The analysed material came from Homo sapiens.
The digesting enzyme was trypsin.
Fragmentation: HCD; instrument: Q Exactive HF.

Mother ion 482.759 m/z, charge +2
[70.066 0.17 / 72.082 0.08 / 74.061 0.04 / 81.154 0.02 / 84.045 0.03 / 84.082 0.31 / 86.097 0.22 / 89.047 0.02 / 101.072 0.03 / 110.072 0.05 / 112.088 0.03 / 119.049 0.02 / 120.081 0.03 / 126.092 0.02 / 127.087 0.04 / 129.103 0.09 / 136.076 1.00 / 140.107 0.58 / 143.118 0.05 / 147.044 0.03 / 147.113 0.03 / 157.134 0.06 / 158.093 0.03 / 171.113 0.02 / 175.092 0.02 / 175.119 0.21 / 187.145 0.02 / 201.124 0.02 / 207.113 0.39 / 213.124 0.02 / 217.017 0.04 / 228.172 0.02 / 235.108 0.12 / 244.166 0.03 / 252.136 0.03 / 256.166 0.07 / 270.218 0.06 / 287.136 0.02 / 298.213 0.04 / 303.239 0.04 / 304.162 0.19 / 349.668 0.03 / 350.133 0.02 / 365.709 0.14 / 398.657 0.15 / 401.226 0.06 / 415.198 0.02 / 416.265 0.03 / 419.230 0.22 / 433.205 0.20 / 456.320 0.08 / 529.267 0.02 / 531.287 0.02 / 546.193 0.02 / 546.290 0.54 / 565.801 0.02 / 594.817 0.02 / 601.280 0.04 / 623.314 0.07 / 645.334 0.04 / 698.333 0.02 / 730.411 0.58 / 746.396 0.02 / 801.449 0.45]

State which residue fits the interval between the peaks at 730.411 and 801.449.
Spacing 71.038 -> alanine (A), residue mass 71.037.

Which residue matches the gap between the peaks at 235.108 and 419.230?
Spacing 184.122 -> lysine (K) with propionylation, residue mass 184.121.

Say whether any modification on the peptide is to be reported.
Yes - propionylation on K3.

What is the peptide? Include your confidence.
{"YAK[+56.0262]LEER": 0.90}

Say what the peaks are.
* 84.05 = imm(E-H2O)
* 86.10 = imm(L/I)
* 112.09 = imm(R-NH3)
* 136.08 = imm(Y)
* 158.09 = y(1)-NH3
* 175.12 = y(1)
* 207.11 = a(2)
* 228.17 = int AK[+56.0262]-CO
* 235.11 = b(2)
* 256.17 = int AK[+56.0262]
* 270.22 = int K[+56.0262]L-CO
* 287.14 = y(2)-NH3
* 298.21 = int K[+56.0262]L
* 304.16 = y(2)
* 365.71 = y(5)++
* 401.23 = y(6)++
* 415.20 = y(3)-H2O
* 419.23 = b(3)
* 433.21 = y(3)
* 529.27 = y(4)-NH3
* 546.29 = y(4)
* 730.41 = y(5)
* 801.45 = y(6)

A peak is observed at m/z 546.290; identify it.
m/z: 546.290 | Ion: y(4) | Description: the last 4 residues (LEER), charge 1+

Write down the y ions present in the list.
y1, y2, y3, y4, y5 and y6.